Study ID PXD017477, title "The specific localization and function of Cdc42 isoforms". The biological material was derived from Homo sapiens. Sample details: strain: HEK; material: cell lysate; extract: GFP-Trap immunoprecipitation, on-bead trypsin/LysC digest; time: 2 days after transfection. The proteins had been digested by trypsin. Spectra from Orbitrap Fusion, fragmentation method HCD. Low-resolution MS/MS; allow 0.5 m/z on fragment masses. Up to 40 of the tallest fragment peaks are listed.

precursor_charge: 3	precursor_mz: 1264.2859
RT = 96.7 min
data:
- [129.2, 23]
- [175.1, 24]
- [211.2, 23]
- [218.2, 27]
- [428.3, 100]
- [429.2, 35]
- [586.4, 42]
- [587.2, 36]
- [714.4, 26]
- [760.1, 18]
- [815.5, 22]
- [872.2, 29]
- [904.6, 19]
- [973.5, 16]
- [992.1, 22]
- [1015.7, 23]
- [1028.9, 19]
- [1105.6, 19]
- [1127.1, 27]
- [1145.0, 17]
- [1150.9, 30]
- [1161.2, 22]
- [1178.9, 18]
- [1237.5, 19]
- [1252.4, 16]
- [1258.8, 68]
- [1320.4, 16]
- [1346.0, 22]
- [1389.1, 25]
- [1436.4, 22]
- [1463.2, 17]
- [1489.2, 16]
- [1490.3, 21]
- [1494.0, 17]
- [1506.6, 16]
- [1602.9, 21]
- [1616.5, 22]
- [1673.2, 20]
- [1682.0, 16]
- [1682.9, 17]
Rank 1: LLDNMAEFFRPTEQDLQHGN[Deamidated]SMNSLSSVSLPLAK
Conf.: doubtful
Other candidates: LLDNMAEFFRPTEQDLQHGNSMN[Deamidated]SLSSVSLPLAK (doubtful)
The site of the modification is ambiguous.
Ions assigned under the best match: 129.2 y1-H2O | 218.2 y2 | 428.3 y4 | 429.2 y4 isotope | 872.2 y17++ | 904.6 b15++ | 1150.9 y31+++ | 1178.9 y22++ | 1237.5 b10 | 1346.0 b23++ | 1389.1 b24++ | 1489.2 b26++ | 1494.0 y27-H2O++ | 1602.9 y29++ | 1682.0 b30++